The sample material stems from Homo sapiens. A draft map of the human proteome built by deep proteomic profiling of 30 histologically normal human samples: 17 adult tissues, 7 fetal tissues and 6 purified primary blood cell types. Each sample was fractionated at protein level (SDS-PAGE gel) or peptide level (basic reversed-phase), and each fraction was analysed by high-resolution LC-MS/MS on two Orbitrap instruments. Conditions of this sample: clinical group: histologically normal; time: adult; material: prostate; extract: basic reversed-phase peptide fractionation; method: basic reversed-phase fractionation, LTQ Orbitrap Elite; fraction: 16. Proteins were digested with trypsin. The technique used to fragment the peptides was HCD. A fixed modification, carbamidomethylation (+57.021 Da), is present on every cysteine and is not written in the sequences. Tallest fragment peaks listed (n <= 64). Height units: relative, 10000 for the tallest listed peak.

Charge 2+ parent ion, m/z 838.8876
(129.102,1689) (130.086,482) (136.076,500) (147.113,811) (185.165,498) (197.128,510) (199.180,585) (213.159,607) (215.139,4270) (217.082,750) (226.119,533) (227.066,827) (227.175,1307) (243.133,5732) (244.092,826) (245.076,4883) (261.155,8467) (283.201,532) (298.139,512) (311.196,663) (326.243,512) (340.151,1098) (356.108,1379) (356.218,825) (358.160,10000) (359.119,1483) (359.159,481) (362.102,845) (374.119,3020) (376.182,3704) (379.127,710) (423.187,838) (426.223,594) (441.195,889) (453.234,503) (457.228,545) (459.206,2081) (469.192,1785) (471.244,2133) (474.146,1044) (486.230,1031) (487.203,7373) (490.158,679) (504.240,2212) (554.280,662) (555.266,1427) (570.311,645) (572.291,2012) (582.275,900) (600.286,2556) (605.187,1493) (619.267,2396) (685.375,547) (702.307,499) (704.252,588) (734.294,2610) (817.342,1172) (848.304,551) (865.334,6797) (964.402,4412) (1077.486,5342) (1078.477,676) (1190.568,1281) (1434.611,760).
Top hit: LEDEILVMDDQN[+0.9840]NK [0.95]
Modified residues: deamidation on N12
Elemental formula: C69H113N17O29S
Calculated mass: 1675.7611 Da
Precursor error: -0.3 ppm
Intensity explained: 87%
Protein match: Myosin-11 (MYH11, P35749)
Location: 983-996
Organism: Homo sapiens
Stretches of unproven order: L1-E2
Peaks accounted for:
147.11  y1
261.16  y2
376.18  y3
504.24  y4
619.27  y5
734.29  y6
865.33  y7
964.40  y8
1077.49  y9
1190.57  y10
243.13  b2
358.16  b3
487.20  b4
600.29  b5
129.10  y1-18
130.09  y1-17
359.16  y3-17
486.23  y4-18
848.30  y7-17
340.15  b3-18
469.19  b4-18
582.28  b5-18
215.14  a2
459.21  a4
572.29  a5
185.17  internal LV-28
199.18  internal IL-28
213.16  internal LV
217.08  internal ED-28
227.07  internal ED-18
227.18  internal IL
244.09  internal DQ
245.08  internal ED
326.24  internal ILV
356.11  internal EDE-18
356.22  internal EIL
359.12  internal DDQ
362.10  internal MDD
374.12  internal EDE
471.24  internal DEIL
474.15  internal DDQN[+0.9840]
490.16  internal MDDQ